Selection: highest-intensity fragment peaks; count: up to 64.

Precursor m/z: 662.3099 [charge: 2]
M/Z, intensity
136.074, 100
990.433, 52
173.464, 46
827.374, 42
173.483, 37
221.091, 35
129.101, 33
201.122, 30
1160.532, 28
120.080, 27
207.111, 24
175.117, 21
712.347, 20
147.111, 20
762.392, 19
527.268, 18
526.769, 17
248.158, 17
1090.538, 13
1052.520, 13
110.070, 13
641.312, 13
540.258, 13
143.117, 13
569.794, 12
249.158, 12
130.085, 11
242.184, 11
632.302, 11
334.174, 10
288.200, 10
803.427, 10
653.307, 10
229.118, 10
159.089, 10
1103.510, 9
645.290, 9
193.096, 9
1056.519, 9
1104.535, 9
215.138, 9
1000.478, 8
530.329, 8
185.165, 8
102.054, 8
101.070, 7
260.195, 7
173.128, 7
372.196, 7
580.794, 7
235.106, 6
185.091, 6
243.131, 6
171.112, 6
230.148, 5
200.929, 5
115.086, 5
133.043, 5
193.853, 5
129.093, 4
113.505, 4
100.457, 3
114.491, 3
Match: YGLYDATYETK
Conf.: very high
Elemental formula: C61H86N12O21
Calculated monoisotopic mass: 1322.6030 Da
Precursor error: +1.7 ppm
Bonds covered: 9 of 10
Order taken from the database: Y8-E9
Peak labels:
136.074	imm. Y
990.433	y8
827.374	y7
221.091	b2
129.101	y1-H2O
1160.532	y10
712.347	y6
147.111	y1
248.158	y2
641.312	y5
540.258	y4
143.117	int(GL-CO)
130.085	y1-NH3
334.174	b3
653.307	precursor-H2O++
1103.510	y9
193.096	a2
102.054	imm. E
171.112	int(GL)
230.148	y2-H2O

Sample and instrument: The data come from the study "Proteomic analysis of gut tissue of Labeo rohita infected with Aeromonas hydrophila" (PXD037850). Taxonomy: Labeo rohita. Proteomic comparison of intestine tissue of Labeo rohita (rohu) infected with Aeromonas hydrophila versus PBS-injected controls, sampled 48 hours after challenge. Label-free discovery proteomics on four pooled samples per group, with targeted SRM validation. Conditions of this sample: material: intestine tissue; treatment: vehicle (PBS injection); time: 48 hours post infection. Proteins were subjected to digestion with trypsin. Setup: Orbitrap Fusion, HCD.